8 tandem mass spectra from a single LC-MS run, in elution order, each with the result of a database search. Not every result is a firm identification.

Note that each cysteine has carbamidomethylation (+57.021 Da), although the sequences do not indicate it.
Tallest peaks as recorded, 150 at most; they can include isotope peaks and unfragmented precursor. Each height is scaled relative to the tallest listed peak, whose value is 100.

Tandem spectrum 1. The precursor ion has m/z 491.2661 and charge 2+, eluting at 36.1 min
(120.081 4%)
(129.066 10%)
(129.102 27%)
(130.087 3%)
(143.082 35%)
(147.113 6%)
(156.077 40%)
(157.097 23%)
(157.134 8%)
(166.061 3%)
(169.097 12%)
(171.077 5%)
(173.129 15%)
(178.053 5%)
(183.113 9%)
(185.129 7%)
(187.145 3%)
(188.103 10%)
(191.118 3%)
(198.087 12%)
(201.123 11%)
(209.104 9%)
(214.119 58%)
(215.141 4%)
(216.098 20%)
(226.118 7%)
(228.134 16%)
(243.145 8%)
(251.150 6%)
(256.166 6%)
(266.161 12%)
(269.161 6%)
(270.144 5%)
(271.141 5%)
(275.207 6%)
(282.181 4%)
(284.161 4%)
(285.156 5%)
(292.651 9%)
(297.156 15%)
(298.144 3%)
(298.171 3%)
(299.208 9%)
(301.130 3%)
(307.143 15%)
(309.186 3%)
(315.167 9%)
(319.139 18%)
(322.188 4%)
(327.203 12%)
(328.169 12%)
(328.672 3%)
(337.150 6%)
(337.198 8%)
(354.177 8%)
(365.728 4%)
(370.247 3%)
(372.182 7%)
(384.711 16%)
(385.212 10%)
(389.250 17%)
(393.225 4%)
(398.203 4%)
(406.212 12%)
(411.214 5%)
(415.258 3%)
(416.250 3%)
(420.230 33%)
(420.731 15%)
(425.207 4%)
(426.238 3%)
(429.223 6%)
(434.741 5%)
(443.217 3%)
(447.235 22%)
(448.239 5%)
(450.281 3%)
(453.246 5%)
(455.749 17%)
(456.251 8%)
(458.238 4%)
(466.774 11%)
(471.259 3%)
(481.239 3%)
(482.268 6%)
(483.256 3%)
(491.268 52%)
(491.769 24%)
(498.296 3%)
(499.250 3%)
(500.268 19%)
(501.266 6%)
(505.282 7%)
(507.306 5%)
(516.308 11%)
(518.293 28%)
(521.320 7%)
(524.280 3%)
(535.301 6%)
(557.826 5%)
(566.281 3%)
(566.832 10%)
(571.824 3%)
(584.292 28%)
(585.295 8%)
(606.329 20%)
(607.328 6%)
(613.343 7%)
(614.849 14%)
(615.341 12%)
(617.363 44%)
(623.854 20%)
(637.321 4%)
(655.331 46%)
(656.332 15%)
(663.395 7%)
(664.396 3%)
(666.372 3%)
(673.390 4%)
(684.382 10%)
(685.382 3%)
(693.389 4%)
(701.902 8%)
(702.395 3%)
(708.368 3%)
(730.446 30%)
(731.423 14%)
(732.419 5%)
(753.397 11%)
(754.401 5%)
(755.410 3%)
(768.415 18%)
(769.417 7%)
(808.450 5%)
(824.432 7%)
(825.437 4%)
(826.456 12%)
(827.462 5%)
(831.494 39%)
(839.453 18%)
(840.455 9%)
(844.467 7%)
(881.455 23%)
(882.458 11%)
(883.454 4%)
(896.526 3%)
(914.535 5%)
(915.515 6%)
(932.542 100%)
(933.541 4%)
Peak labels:
y1 +H 156.077
y2 +Y 319.139
y3 +K 447.235
y4 +H 584.292
y4^2 292.651
y5 +A 655.331
y5^2 328.169
y6 +L 768.415
y6^2 384.711
y7 +A 839.453
y7^2 420.230
y8^2 +A 455.749
b2 +AA 143.082
b3 +A 214.119
b4 +L 327.203
b6 +AH 535.301
b7 +K 663.395
b8 +Y 826.456
y2-H2O 301.130
y3-H2O 429.223
y4-H2O 566.281
b8-H2O 808.450
a4 299.208
a6 507.306
precursor^2 491.268
int(AAL) 256.166
int(LAH) 322.188
int(AHK) 337.198
int(ALAH) 393.225
int(LAHK) 450.281
y5^2 isotope 328.672
y6^2 isotope 385.212
y7^2 isotope 420.731
y3 isotope 448.239
y8^2 isotope 456.251
precursor^2 isotope 491.769
y4 isotope 585.295
y5 isotope 656.332
b7 isotope 664.396
y6 isotope 769.417
b8 isotope 827.462
y7 isotope 840.455
Best match: AAALAHKYH 99%
Calculated monoisotopic mass: 980.5192 Da; Observed mass: 980.518 Da

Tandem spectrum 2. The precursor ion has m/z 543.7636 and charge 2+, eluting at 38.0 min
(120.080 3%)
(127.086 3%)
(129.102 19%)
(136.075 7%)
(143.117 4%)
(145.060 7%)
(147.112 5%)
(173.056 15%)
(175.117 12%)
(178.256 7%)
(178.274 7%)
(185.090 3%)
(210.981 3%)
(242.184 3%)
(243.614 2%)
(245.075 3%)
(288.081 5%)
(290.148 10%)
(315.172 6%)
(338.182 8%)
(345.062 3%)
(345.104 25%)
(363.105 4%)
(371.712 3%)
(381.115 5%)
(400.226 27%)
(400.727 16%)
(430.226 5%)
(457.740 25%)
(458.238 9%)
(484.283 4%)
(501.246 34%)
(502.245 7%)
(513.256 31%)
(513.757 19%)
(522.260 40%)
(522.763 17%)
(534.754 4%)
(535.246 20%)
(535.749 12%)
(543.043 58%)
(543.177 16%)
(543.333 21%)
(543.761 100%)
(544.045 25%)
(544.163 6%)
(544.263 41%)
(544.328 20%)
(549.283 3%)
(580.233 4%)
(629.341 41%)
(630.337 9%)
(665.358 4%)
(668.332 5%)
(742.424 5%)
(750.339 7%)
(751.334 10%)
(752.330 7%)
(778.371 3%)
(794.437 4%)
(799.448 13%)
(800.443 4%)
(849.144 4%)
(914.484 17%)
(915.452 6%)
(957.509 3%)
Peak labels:
y1 +R 175.117
y2 +Y 338.182
y3 +Y 501.246
y4 +K 629.341
y4^2 315.172
y5 +L 742.424
y5^2 371.712
y6 +G 799.448
y6^2 400.226
y7^2 +D 457.740
b1 +(carb)-E 173.056
b2 +D 288.081
b3 +G 345.104
a1 145.060
precursor-H2O^2 534.754
precursor-NH3^2 535.246
precursor^2 543.761
int(LK) 242.184
imm Y 136.075
y6^2 isotope 400.727
y7^2 isotope 458.238
y3 isotope 502.245
precursor-NH3^2 isotope 535.749
precursor^2 isotope 544.263
Best match: (carb)-EDGLKYYR 90%
Calculated monoisotopic mass: 1085.5142 Da; Observed mass: 1085.513 Da

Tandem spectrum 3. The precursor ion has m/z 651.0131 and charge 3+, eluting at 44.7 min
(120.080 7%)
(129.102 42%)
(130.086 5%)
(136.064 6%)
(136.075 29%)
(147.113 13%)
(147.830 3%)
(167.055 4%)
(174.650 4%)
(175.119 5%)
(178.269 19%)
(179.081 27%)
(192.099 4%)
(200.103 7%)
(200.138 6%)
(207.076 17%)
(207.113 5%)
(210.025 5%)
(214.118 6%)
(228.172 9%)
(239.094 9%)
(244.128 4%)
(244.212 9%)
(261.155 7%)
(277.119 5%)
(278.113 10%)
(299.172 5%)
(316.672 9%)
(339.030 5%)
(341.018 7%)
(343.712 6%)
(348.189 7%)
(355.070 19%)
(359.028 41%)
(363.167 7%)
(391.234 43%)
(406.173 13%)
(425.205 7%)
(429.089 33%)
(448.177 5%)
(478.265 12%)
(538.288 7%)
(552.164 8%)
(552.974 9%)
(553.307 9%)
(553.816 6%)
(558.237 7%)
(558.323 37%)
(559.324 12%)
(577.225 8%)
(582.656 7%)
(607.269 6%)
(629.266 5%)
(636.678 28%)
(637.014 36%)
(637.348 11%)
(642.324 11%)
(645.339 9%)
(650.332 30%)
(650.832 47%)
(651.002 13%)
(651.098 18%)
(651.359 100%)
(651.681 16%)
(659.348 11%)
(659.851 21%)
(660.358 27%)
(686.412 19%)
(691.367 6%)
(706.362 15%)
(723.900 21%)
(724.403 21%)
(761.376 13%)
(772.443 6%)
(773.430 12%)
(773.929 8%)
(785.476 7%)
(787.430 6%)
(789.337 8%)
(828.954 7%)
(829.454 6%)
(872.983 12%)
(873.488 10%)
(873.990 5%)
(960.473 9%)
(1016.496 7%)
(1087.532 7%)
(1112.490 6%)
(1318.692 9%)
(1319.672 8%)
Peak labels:
y1 +K 147.113
y2 +N 261.155
y3 +S 348.189
y5 +PL 558.323
y6 +K 686.412
y6^2 343.712
y7 +V 785.476
y10^2 +GTY 553.816
y12 +PD 1318.692
y12^2 659.851
y13^2 +K 723.900
y14^2 +V 773.430
y16^2 +AQ 872.983
b1 +(carb)-Y 207.076
b2 +A 278.113
b3 +Q 406.173
y1-H2O 129.102
y1-NH3 130.086
y2-NH3 244.128
y15-NH3^2 828.954
a1 179.081
precursor-NH3^3 645.339
int(AQV) 299.172
int(YVK) 391.234
imm Y 136.075
y5 isotope 559.324
y12^2 isotope 660.358
y13^2 isotope 724.403
y14^2 isotope 773.929
y15-NH3^2 isotope 829.454
y16^2 isotope 873.488
y16^2 2nd isotope 873.990
Best match: (carb)-YAQVKPDGTYVKPLSNK 85%
Calculated monoisotopic mass: 1950.0211 Da; Observed mass: 1950.017 Da

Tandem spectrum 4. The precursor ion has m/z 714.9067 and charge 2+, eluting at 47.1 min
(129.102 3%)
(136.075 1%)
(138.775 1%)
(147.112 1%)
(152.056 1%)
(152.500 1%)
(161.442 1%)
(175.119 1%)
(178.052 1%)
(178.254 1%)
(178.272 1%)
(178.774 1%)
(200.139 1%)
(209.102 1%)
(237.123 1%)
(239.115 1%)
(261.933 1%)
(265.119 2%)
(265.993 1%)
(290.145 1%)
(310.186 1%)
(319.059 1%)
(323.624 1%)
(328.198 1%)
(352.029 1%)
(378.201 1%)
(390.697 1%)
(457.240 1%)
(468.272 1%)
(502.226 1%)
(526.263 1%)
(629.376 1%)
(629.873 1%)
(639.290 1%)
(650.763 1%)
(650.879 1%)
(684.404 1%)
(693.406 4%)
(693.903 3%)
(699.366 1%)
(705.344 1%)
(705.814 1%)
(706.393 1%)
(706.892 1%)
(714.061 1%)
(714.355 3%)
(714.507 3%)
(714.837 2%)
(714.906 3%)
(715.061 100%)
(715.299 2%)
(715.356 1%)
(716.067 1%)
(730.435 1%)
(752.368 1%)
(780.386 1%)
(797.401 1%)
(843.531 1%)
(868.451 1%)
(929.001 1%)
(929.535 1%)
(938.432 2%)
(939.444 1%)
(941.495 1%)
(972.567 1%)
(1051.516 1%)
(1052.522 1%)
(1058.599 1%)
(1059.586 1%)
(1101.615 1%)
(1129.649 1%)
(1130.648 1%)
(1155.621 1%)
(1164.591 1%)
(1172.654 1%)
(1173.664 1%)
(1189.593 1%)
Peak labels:
y1 +K 147.112
y7 843.531
y8 +E 972.567
y9 +E 1101.615
y10 +A 1172.654
y11^2 +K 650.879
b4 328.198
b5 +E 457.240
b7 +EI 699.366
b9 +LE 941.495
y1-H2O 129.102
y10-NH3 1155.621
b4-H2O 310.186
precursor-NH3^2 706.393
precursor^2 714.906
precursor-NH3^2 isotope 706.892
y10 isotope 1173.664
Best match: GAKAEEILEK(carb)GLK 85%
Calculated monoisotopic mass: 1427.7984 Da; Observed mass: 1427.799 Da

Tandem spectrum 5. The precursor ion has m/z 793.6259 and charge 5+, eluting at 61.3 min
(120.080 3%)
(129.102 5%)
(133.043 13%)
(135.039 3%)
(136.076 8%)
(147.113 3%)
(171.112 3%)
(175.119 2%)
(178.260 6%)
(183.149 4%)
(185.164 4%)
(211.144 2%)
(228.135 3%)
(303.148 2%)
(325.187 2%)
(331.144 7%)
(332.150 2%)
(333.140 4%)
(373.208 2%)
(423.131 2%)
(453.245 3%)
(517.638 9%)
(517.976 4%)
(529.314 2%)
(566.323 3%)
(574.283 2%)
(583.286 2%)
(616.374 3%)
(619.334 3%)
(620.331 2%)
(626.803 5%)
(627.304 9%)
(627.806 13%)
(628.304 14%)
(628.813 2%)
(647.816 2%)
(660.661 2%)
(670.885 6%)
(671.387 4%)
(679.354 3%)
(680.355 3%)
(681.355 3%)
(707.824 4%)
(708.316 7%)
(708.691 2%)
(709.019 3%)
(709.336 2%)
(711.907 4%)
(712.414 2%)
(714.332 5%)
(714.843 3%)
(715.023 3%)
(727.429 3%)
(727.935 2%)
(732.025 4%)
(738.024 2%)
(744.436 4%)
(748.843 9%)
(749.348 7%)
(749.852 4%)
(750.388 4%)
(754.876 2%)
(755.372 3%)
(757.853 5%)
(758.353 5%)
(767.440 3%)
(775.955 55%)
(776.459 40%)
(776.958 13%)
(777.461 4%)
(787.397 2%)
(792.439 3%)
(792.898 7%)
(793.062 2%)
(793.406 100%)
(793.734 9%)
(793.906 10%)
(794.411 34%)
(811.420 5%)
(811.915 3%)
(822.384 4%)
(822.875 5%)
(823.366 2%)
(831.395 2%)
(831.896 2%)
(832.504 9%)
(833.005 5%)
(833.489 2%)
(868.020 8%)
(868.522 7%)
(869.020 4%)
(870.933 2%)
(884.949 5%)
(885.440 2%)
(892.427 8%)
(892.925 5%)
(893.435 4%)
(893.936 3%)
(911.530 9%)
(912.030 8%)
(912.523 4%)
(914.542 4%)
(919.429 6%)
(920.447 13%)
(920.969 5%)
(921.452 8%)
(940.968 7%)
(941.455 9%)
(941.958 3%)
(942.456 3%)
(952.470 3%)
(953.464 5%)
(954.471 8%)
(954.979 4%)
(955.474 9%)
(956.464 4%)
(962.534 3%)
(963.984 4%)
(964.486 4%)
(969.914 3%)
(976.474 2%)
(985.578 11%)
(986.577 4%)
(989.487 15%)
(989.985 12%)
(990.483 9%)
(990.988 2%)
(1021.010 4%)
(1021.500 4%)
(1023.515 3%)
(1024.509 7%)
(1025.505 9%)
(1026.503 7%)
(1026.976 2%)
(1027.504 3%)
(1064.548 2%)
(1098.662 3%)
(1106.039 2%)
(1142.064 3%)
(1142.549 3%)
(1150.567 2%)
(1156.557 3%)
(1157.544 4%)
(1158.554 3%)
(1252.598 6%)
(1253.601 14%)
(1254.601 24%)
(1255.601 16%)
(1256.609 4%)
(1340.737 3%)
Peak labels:
y1 +K 147.113
y3 +PE 373.208
y4 +R 529.314
y6 +SK 744.436
y8 +AV 914.542
y9 +A 985.578
y10 +I 1098.662
y12^2 +NQ 670.885
y13^2 +I 727.429
y14^2 +P 775.955
y14^3 517.638
y15^2 +L 832.504
y16^2 +A 868.020
y17^2 +S 911.530
b13^2 754.876
b14^2 +I 811.420
b15^2 +F 884.949
b17^2 +AS 963.984
b18^2 +N 1021.010
b21^2 +TSA 1150.567
y1-H2O 129.102
b17-NH3^2 955.474
b20-H2O^2 1106.039
a2 185.164
int(PIN) 325.187
int(PINQ) 453.245
imm F 120.080
imm C(cam) 133.043
y14^3 isotope 517.976
y12^2 isotope 671.387
y13^2 isotope 727.935
b13^2 isotope 755.372
y14^2 isotope 776.459
y14^2 2nd isotope 776.958
y14^2 3rd isotope 777.461
b14^2 isotope 811.915
y15^2 isotope 833.005
y16^2 isotope 868.522
y16^2 2nd isotope 869.020
y17^2 isotope 912.030
b17^2 isotope 964.486
y9 isotope 986.577
Best match: VLKEVESVTPEHCIFASNTSALPINQIAAVSKRPEK as its M+1 isotope 98%
Calculated monoisotopic mass: 3962.0935 Da; Observed mass: 3963.093 Da (M+1 peak)

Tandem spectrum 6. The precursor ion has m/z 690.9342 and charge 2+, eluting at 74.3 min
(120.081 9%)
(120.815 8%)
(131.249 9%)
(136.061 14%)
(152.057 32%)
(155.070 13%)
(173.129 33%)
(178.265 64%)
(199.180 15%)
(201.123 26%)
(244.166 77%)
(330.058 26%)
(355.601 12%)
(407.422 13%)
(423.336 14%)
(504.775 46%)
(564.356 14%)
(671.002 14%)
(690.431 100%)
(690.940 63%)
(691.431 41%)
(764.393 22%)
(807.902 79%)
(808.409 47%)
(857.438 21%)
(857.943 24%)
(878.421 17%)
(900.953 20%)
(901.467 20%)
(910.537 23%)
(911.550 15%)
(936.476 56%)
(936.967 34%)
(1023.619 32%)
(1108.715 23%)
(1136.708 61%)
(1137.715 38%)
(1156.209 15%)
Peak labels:
y2 +PK 244.166
b8 910.537
b9 +L 1023.619
b10 +L 1136.708
a10 1108.715
precursor^2 690.431
b10 isotope 1137.715
Best match: RGIVLLEELLPK as its M+1 isotope 65%
Observed mass: 1379.854 Da (M+1 peak)

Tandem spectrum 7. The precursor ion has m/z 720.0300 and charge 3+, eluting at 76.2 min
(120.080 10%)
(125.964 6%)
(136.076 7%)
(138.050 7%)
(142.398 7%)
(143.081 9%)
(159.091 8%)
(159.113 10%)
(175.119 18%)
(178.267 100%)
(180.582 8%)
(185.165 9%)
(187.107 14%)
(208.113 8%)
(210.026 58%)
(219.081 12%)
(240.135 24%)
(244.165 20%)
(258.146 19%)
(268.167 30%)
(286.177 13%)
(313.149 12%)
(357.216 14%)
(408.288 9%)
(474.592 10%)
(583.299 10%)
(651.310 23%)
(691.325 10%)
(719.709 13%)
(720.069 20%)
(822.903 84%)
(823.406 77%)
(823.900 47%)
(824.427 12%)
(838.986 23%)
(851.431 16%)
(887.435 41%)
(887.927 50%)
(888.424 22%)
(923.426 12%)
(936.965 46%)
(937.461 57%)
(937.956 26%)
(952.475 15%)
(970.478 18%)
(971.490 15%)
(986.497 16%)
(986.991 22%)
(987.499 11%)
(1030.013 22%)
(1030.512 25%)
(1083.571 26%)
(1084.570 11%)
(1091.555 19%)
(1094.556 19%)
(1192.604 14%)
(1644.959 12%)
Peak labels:
y1 +R 175.119
y5 651.310
y7 +SL 851.431
y8 +T 952.475
y10 +AA 1094.556
y16^2 887.435
y17^2 +V 936.965
y18^2 +V 986.497
y19^2 +S 1030.013
b2 +VS 187.107
b3 +V 286.177
b3-H2O 268.167
a2 159.113
int(IAAT) 357.216
imm F 120.080
imm Y 136.076
y17^2 isotope 937.461
y17^2 2nd isotope 937.956
y18^2 isotope 986.991
y18^2 2nd isotope 987.499
y19^2 isotope 1030.512
Best match: VSVVEPGNFIAATSLYSPER plus a sodium ion in place of a proton (+21.982 Da), site not determined 40%
Observed mass: 2157.068 Da

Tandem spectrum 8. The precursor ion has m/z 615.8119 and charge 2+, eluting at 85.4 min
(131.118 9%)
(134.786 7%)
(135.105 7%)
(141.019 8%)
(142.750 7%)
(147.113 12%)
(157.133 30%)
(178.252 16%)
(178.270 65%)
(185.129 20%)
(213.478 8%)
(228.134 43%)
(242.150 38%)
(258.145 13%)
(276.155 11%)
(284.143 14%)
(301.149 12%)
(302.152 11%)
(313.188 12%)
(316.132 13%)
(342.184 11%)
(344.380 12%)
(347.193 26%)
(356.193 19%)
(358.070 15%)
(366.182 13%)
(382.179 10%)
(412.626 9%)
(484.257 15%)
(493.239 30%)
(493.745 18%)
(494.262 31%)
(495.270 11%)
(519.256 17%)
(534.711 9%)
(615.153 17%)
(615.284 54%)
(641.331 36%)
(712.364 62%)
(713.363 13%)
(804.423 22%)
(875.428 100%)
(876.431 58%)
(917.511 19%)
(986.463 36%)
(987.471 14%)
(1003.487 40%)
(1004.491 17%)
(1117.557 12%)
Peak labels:
y1 +K 147.113
y2 +E 276.155
y3 +A 347.193
y4 +F 494.262
y5 +F 641.331
y6 +A 712.364
y7 +Y 875.428
y8 +Q 1003.487
b2 +(carb)-AL 228.134
b3 +Q 356.193
b4 +Y 519.256
y2-H2O 258.145
y8-NH3 986.463
y8-H2O^2 493.239
int(LQ) 242.150
int(AFF) 366.182
int(YAF) 382.179
y4 isotope 495.270
y6 isotope 713.363
y7 isotope 876.431
y8-NH3 isotope 987.471
y8 isotope 1004.491
Best match: (carb)-ALQYAFFAEK 85%
Calculated monoisotopic mass: 1229.6081 Da; Observed mass: 1229.609 Da

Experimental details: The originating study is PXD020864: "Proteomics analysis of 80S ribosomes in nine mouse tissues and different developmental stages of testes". The sample originates from Mus musculus. Sample details: material: kidney; time: adult; extract: 80S ribosome (monosome) proteins. Digestion enzyme: trypsin. Measured on Orbitrap Fusion Lumos (HCD).